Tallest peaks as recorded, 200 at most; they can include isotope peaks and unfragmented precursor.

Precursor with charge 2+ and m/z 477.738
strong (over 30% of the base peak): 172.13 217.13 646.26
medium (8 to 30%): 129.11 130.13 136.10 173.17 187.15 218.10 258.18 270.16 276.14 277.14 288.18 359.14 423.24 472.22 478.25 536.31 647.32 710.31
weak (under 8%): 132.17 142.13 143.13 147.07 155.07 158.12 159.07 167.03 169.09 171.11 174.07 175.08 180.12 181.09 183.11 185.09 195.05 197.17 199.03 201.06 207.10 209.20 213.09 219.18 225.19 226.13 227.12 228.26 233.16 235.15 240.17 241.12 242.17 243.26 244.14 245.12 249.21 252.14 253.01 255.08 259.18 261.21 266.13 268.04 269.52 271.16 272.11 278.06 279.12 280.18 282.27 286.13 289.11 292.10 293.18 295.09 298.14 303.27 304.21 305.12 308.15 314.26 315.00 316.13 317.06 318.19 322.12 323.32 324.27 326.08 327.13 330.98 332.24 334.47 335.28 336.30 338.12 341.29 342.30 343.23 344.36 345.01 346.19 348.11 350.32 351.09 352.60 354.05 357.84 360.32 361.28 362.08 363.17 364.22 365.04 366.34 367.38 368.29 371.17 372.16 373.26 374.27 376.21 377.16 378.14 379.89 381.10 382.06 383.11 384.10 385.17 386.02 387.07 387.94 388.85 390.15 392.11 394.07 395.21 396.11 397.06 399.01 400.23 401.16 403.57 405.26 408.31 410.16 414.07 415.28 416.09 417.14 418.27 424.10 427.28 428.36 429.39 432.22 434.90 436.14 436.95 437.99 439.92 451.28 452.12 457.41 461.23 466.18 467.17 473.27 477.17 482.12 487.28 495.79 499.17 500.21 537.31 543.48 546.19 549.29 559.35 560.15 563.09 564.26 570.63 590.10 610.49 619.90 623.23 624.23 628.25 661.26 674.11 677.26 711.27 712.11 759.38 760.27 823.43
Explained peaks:
m/z 129.11: y1-H2O+
m/z 147.07: y1+
m/z 217.13: a2+
m/z 245.12: b2+
m/z 258.18: y2-H2O+
m/z 276.14: y2+
m/z 304.21: a3+
m/z 423.24: y3+
m/z 424.10: y3+ isotope
m/z 536.31: y4+
m/z 537.31: y4+ isotope
m/z 710.31: y6+
m/z 711.27: y6+ isotope
m/z 823.43: y7+
Proposed sequence: MLSSIM[Oxidation]EK (confident)
Modified residues: oxidation on M6 | Molecular formula: C39H71N9O14S2 | Calculated mass: 953.4562 Da | Intensity explained: 22% | Organism: Rattus norvegicus

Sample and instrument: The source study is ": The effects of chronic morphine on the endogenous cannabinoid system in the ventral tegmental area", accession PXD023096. The sample was prepared from Rattus norvegicus. Sample details: strain: Sprague Dawley; material: ventral tegmental area tissue; extract: RIPA lysate, SDS-PAGE in-gel trypsin digest. Spectra were acquired on Orbitrap Fusion Lumos. Fragment tolerance: 0.5 m/z.